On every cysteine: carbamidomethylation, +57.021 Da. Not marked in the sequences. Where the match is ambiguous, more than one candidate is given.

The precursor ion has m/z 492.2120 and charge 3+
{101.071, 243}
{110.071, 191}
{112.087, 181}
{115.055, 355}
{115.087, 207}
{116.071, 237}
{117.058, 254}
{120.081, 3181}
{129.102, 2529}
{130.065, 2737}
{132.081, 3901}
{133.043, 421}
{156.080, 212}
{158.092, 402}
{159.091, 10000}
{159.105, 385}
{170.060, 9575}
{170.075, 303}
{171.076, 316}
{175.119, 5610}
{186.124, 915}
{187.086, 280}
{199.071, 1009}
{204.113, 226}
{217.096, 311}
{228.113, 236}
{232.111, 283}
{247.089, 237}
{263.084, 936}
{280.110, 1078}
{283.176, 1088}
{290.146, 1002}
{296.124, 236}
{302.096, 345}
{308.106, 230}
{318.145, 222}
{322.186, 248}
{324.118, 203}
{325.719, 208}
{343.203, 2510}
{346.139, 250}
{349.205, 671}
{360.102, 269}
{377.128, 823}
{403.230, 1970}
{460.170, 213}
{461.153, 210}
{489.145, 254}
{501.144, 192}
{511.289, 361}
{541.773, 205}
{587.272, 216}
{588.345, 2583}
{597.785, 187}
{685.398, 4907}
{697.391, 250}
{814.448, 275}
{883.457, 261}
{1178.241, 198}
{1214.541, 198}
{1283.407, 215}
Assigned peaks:
- y1, 175.119
- y2, 290.146
- y3, 403.230
- y5, 588.345
- y6, 685.398
- y6^2, 343.203
- y7, 814.448
- y1-NH3, 158.092
- y8-H3PO4, 883.457
- internal GK, 186.124
- internal CF-CO, 280.110
- internal PGK, 283.176
- internal CF, 308.106
- internal PGKLD, 511.289
- imm. R-NH3, 112.087
- imm. F, 120.081
- imm. C(cam), 133.043
- imm. W, 159.091
Proposed sequence: WCFS[Phospho]EPGKLDR [99%]
PTMs: phosphorylation on S4; Molecular formula: C62H92N17O21PS; Precursor mass error: +2.0 ppm; Cleavages seen: 6 of 10; Source protein: Protein Shroom1 (SHROOM1, Q2M3G4); Protein positions: 221-231; Species: Homo sapiens; Measured neutral mass: 1473.614 Da; Order not shown by the fragments: W1-S4, G7-K8

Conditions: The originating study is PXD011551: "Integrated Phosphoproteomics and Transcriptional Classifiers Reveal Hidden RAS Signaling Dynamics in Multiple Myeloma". The sample was prepared from Homo sapiens. Conditions of this sample: health: multiple myeloma; strain: MM.1S; extract: phosphopeptide enrichment (Fe3+-IMAC). The peptides result from digestion with trypsin. Instrument and fragmentation method: Q Exactive Plus, HCD.